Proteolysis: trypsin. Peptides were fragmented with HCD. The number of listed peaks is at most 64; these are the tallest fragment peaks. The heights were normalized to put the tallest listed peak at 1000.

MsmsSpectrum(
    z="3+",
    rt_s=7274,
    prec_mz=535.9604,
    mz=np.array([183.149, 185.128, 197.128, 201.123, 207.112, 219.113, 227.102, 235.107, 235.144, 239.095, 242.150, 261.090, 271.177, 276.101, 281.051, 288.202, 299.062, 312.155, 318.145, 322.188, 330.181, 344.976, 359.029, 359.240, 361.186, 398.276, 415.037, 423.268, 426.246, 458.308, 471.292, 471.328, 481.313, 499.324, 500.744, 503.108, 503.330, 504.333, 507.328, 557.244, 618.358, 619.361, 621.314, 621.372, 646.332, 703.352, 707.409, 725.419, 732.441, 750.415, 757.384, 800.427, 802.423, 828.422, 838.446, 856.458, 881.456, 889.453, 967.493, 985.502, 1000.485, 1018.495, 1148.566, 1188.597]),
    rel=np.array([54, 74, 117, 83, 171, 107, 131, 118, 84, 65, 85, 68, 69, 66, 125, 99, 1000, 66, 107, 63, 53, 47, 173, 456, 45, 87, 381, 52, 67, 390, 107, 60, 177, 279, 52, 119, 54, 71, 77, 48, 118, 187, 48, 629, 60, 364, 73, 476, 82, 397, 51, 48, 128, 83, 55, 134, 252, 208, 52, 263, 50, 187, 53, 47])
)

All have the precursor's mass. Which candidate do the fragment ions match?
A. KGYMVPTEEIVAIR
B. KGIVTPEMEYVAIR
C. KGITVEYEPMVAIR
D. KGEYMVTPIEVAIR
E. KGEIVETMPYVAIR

Answer: B
Per candidate, the matched b and y ions number 4 for A, 12 for B, 5 for C, 4 for D and 6 for E.

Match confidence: confident
Marked peaks: 288.202 -> y(2)+, 359.240 -> y(3)+, 458.308 -> y(4)+, 621.372 -> y(5)+, 750.415 -> y(6)+, 881.456 -> y(7)+, 398.276 -> b(4)+, 499.324 -> b(5)+, 725.419 -> b(7)+, 856.458 -> b(8)+, 985.502 -> b(9)+, 1148.566 -> b(10)+, 271.177 -> y(2)-NH3+, 481.313 -> b(5)-H2O+, 707.409 -> b(7)-H2O+, 838.446 -> b(8)-H2O+, 967.493 -> b(9)-H2O+, 471.328 -> a(5)+, 185.128 -> int. AI, 201.123 -> int. VT, 227.102 -> int. PE, 261.090 -> int. EM
Likely interfering peptide: FSLAGIESVGGYHAAK (3+, m/z 536.28): 235.107 -> b(2)+, 426.246 -> y(4)+, 646.332 -> y(6)+, 703.352 -> y(7)+, 802.423 -> y(8)+, 889.453 -> y(9)+, 1018.495 -> y(10)+, 1188.597 -> y(12)+